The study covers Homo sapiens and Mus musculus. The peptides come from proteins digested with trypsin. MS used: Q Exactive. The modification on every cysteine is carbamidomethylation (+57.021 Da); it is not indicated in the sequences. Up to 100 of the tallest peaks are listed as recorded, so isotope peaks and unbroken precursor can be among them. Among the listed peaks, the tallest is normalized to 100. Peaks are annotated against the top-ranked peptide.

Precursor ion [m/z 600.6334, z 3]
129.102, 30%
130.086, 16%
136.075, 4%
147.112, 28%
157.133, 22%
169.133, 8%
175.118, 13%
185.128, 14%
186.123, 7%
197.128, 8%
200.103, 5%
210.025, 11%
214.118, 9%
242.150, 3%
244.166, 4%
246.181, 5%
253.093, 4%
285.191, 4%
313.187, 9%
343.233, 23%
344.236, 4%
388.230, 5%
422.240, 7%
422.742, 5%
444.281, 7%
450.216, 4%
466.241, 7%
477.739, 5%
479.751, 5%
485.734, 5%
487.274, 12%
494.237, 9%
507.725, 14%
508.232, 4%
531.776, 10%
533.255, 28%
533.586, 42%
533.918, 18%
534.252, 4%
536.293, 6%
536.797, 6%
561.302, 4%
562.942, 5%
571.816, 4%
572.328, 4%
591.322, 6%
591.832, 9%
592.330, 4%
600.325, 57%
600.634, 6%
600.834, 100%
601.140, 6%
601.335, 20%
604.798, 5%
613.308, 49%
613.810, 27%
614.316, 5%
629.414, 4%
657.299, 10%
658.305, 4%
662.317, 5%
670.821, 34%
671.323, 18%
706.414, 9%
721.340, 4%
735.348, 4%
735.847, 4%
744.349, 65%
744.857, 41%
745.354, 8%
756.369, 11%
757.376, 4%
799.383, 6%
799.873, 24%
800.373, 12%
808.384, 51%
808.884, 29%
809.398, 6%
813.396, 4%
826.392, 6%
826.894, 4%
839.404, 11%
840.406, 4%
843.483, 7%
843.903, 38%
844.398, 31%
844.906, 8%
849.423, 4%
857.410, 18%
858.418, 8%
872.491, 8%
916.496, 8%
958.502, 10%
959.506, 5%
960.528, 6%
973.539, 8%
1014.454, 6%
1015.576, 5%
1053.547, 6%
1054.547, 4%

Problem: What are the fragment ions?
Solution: {"136.075": "imm Y", "157.133": "a2+", "175.118": "y1+", "185.128": "b2+", "200.103": "internal AQ", "285.191": "a3+", "313.187": "b3+", "531.776": "y9++", "561.302": "y5+", "562.942": "y14+++", "600.634": "prec+++", "604.798": "y10-NH3++", "613.308": "y10++", "613.810": "y10++ isotope", "614.316": "y10++ 2nd isotope", "670.821": "y11++", "671.323": "y11++ isotope", "735.348": "y12-H2O++", "735.847": "y12-NH3++", "744.349": "y12++", "744.857": "y12++ isotope", "745.354": "y12++ 2nd isotope", "799.383": "y13-H2O++", "799.873": "y13-NH3++", "800.373": "y13-NH3++ isotope", "808.384": "y13++", "808.884": "y13++ isotope", "813.396": "b14++", "843.903": "y14++", "844.398": "y14++ isotope", "844.906": "y14++ 2nd isotope", "849.423": "y7+"}

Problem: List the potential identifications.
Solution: LAQFDYGRKCSEVAR (0.99)
Probable co-eluting peptide: GAIDHYVTPVK (2+), giving y1+ 147.112, b3+ 242.150, y2+ 246.181, y3+ 343.233, y4+ 444.281, b5+ 494.237, b6+ 657.299, y6+ 706.414, b7+ 756.369, b8+ 857.410, y8+ 958.502